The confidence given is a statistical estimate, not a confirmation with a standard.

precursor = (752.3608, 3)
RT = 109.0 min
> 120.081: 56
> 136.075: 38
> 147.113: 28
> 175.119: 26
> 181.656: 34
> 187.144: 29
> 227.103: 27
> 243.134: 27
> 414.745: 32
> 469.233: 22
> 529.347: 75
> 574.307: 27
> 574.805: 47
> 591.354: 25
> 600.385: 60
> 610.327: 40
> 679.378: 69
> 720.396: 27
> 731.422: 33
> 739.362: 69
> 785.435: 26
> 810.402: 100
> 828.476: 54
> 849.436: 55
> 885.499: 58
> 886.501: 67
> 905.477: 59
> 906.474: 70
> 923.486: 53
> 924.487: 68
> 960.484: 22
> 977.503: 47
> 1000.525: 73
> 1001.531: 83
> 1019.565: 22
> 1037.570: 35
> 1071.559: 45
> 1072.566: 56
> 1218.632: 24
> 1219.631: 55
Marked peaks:
1001.531,y10 iso1
529.347,y5
1000.525,y10
600.385,y6
885.499,y9
120.081,F immonium
1072.566,y11 iso1
828.476,y8
1071.559,y11
136.075,Y immonium
731.422,y7
414.745,y8^2
175.119,y1
Putative IDs: {"DSFGEDYGVTIADGPMAGLLAR": 0.90}
Modified residues: none; Formula: C98H151N25O34S; Source protein: Thiol peroxidase (tpx, P9WG35); Species: Mycobacterium tuberculosis; Order taken from the database: D1-I11, G18-A21
Another precursor seems to contribute: LHTLDVPELEALLAYEQATK, charge 3, m/z 752.07; its peaks: y1 147.113, b6 679.378, y6 739.362, y7 810.402, b8 905.477, y8 923.486, b11 1218.632

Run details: The sample was prepared from Mycobacterium tuberculosis H37Rv. Proteolysis: trypsin. Instrument = Orbitrap Eclipse.